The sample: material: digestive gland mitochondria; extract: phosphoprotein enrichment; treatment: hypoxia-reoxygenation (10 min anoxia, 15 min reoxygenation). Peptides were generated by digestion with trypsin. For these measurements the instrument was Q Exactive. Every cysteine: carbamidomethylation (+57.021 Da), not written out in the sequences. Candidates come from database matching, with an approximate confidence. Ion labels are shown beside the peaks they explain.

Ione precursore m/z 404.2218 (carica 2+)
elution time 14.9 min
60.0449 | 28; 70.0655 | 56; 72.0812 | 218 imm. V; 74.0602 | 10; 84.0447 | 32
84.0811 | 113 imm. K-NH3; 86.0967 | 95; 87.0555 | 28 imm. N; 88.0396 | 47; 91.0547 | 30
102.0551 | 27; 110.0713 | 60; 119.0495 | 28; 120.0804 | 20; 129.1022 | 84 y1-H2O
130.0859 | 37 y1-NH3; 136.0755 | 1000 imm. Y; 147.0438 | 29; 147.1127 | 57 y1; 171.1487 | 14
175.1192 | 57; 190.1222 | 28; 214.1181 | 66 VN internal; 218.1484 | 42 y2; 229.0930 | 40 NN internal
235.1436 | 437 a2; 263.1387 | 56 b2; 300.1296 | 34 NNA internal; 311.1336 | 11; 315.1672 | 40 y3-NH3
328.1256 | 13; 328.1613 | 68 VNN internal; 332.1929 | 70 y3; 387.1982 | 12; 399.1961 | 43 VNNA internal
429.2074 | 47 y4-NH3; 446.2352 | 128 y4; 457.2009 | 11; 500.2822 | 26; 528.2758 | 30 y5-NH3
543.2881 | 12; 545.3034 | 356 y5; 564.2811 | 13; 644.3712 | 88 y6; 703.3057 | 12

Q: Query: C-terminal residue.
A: The residue is lysine (K).

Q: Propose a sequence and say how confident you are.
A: YVVNNAK, almost certain

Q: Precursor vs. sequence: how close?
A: The mass error is +0.5 ppm, as the calculated m/z is 404.2216.

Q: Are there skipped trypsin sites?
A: No site was missed.